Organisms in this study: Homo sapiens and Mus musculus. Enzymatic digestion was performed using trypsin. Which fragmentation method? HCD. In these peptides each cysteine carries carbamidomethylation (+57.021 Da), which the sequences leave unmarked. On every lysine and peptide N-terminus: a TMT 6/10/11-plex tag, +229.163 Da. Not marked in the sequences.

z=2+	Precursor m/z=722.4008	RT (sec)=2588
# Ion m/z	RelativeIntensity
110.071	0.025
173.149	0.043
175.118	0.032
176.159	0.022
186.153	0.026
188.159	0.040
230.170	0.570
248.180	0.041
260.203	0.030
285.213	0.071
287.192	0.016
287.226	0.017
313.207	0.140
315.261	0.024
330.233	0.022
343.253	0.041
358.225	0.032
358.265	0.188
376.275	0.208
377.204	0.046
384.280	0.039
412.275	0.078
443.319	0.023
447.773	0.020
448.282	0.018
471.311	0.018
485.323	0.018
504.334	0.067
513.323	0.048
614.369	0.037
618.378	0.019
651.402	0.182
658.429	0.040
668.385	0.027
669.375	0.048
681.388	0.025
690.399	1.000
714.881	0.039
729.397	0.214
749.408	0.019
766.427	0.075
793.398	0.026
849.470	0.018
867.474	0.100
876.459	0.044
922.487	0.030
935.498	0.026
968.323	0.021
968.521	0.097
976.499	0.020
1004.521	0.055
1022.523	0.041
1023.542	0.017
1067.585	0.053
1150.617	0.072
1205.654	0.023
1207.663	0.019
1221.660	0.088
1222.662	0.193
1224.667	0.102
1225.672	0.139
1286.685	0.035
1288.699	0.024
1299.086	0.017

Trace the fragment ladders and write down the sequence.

The 2+ precursor ion, m/z 722.4008, has neutral mass 1442.787 Da.

Take water plus a proton (19.018) as the start and read the y series from the C-terminus:
y1 376.275: +357.257 = K(+229.16)
y2 504.334: +128.059 = Q
y3 651.402: +147.068 = F
y4 766.427: +115.025 = D
y5 867.474: +101.047 = T
y6 968.521: +101.047 = T
y7 1067.585: +99.064 = V
The whole peptide (MH+) lies 376.21 above the last y ion, matching M(+15.99) with the terminal +229.16

b series, read from the N-terminus, starting from a proton (1.007):
b1 377.204: +376.197 = M(+15.99) with the terminal +229.16
b? 793.398: +416.194 = residues not identified by this step
Gap between the last b ion and the whole peptide (MH+, less water): 632.39 = residues not identified by this step

The spectrum matches M(ox)VTTDFQK, whose calculated mass is 1442.784 Da.

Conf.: 0.99
Fragment ions: 690.399 is prec-CH4SO^2 | 230.170 is tag ion | 729.397 is b5-CH4SO | 376.275 is y1 | 358.265 is y1-H2O | 651.402 is y3 | 867.474 is y5 | 968.521 is y6 | 412.275 is b2-CH4SO | 766.427 is y4 | 504.334 is y2 | 1004.521 is b7-CH4SO | 1067.585 is y7 | 513.323 is b3-CH4SO | 377.204 is b1 | 876.459 is b6-CH4SO | 614.369 is b4-CH4SO | 793.398 is b5 | 749.408 is y4-NH3 | 448.282 is a2 | 849.470 is y5-H2O